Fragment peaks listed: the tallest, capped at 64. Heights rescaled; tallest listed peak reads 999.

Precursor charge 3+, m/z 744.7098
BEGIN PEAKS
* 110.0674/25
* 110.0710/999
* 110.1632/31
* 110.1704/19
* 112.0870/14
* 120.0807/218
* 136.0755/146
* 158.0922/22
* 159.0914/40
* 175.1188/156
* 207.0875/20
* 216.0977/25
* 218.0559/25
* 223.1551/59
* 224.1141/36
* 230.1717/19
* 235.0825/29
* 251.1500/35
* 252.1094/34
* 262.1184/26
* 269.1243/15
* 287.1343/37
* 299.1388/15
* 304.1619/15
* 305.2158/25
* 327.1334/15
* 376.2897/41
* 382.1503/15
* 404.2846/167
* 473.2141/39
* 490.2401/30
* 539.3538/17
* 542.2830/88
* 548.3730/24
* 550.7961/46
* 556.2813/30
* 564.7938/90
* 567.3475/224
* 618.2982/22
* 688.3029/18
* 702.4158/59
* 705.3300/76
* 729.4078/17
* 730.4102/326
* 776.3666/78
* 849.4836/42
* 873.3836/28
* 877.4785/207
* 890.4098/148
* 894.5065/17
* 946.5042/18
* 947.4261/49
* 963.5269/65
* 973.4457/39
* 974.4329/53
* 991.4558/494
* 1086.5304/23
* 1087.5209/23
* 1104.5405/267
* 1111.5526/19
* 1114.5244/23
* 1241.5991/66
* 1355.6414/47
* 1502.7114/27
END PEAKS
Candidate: (+304.21)-VYYFNHITNASQWER (almost certain)
Mods: a TMTpro tag on the N-terminus
Calculated monoisotopic mass: 2231.1084 Da
Share of listed intensity explained: 89%
Protein: Peptidyl-prolyl cis-trans isomerase NIMA-interacting 1 (PIN1, Q13526)
Residues: 22-36
Species: Homo sapiens
Neutral mass: 2231.108 Da
Residues whose order the peaks leave open: none
Matched peaks: {"y1 +R": 175.1188, "y2 +E": 304.1619, "y3 +W": 490.2401, "y4 +Q": 618.2982, "y5 +S": 705.3300, "y6 +A": 776.3666, "y7 +N": 890.4098, "y8 +T": 991.4558, "y9 +I": 1104.5405, "y10 +H": 1241.5991, "y11 +N": 1355.6414, "y12 +F": 1502.7114, "b1 +(+304.21)-V": 404.2846, "b2 +Y": 567.3475, "b3 +Y": 730.4102, "b4 +F": 877.4785, "b6^2+ +NH": 564.7938, "y1-NH3": 158.0922, "y2-NH3": 287.1343, "y3-NH3": 473.2141, "y5-NH3": 688.3029, "y7-NH3": 873.3836, "y8-H2O": 973.4457, "y8-NH3": 974.4329, "y9-H2O": 1086.5304, "y9-NH3": 1087.5209, "b6-NH3": 1111.5526, "b6-NH3^2+": 556.2813, "a1": 376.2897, "a2": 539.3538, "a3": 702.4158, "a4": 849.4836, "int. TN": 216.0977, "int. HI-CO": 223.1551, "int. NH-CO": 224.1141, "int. HI": 251.1500, "int. NH": 252.1094, "int. FN": 262.1184, "int. YY-CO": 299.1388, "int. YY": 327.1334, "immonium H": 110.0710, "immonium R-NH3": 112.0870, "immonium F": 120.0807, "immonium Y": 136.0755, "immonium W": 159.0914, "tag ion": 305.2158}

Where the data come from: The specimen is from Homo sapiens. Experimental condition: material: cells. The enzyme used for digestion was trypsin. For these spectra the fragmentation method was HCD.